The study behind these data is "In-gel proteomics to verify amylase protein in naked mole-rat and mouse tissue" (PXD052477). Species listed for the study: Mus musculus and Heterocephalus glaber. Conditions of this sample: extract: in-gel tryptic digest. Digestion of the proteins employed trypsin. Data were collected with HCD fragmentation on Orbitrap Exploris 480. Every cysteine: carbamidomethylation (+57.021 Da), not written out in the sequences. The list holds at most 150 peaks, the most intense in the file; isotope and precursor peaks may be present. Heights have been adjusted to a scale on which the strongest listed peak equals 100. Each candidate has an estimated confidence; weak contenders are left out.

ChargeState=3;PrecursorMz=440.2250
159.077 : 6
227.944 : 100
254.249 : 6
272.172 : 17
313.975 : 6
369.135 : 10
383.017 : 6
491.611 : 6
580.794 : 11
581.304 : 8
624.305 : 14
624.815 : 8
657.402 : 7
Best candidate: ASGDTETKKEPR 90%
Modifications: none | Chemical formula: C53H91N17O22 | Calculated monoisotopic mass: 1317.6525 Da | Error: +0.5 ppm | Observed mass: 1317.653 Da | Order not fixed by the main ion series: G3-T7, K8-E10, P11-R12
Interpreted peaks: 159.08 b2, 272.17 y2, 580.79 y10(2+), 624.31 y11(2+), 657.40 y5